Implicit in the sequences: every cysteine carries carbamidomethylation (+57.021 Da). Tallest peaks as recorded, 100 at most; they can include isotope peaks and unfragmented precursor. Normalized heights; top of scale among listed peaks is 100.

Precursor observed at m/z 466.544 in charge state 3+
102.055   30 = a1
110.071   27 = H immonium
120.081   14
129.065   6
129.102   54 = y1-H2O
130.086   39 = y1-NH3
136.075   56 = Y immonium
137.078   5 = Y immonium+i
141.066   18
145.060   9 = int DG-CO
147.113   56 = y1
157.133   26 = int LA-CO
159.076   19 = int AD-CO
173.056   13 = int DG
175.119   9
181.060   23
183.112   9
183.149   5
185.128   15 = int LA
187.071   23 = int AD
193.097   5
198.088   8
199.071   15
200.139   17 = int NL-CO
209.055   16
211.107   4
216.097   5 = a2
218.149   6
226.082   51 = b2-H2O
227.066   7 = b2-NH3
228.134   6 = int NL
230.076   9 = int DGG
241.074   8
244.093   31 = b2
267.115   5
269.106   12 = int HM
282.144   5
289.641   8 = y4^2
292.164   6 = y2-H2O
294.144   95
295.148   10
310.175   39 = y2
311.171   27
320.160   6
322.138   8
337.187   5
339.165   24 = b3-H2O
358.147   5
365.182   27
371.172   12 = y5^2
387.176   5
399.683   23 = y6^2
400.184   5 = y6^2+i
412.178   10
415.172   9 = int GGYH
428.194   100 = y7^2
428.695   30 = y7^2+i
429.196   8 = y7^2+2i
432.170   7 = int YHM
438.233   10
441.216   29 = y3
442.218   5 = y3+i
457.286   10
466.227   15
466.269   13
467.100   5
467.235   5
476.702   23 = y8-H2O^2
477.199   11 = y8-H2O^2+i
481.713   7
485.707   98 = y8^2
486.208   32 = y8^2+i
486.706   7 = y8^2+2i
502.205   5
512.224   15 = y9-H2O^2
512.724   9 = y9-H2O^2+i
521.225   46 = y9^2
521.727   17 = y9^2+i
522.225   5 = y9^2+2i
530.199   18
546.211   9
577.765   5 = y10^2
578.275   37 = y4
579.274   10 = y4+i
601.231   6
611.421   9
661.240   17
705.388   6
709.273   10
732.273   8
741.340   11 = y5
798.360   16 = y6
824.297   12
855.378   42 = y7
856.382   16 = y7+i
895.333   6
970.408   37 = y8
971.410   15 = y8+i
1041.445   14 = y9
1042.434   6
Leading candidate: ENLADGGYHMYK
Reliability: 99%
Mods: none; Formula: C61H88N16O20S; Theoretical neutral mass: 1396.6082 Da; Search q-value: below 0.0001; Source protein: Uncharacterized protein (AXG93_1838s1170, A0A176WFB2); Residues: 267-278; Precursor neutral mass: 1396.610 Da; Order not shown by the fragments: E1-N2

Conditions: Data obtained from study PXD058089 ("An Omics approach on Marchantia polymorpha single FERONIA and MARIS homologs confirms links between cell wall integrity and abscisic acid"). This sample is of Marchantia polymorpha origin. Recorded for this sample: run type: fraction series; material: thallus with rhizoids; pooled conditions: Tak-1, Tak-2, Mpfer-1, Mpmri-1; extract: strong cation exchange fractionation; fraction: SCX fraction 8. The digest was prepared with trypsin. Fragmentation was carried out by HCD, with Q Exactive Plus as the instrument.